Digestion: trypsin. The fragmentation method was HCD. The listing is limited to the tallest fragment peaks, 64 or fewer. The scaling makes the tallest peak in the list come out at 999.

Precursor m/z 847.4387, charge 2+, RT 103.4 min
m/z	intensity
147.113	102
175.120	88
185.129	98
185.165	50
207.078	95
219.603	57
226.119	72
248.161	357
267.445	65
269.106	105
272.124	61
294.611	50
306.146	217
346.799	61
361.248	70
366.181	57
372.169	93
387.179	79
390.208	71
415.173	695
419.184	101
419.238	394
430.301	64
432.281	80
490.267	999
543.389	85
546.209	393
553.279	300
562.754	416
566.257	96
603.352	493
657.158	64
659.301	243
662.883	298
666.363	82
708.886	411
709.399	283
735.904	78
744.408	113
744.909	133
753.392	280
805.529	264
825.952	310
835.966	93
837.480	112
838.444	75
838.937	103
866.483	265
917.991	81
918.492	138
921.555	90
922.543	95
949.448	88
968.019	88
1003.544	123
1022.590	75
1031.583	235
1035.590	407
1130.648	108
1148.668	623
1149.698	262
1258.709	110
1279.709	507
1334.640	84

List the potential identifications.
#1 (+43.01)-YAHMINGFTALALTK: 99%

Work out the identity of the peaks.
147.113  y1
207.078  b1
248.161  y2
306.146  int. GFT
361.248  y3
387.179  a3
415.173  b3
432.281  y4
546.209  b4
566.257  b10-18^2+
659.301  b5
708.886  y13^2+
735.904  y14-17^2+
744.408  y14^2+
744.909  y14^2+ 13C
838.444  p-18^2+
838.937  p-17^2+
921.555  y9
1035.590  y10
1130.648  y11-18
1148.668  y11
1279.709  y12

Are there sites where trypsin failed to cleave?
No.

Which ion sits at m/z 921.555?
m/z 921.555 is y9: the last 9 residues (GFTALALTK), charge 1+.

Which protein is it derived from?
Adenylosuccinate synthetase isozyme 2 (ADSS2, P30520), residues 348 to 362.

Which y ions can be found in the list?
y1, y2, y3, y4, y9, y10, y11, y12, y13 and y14.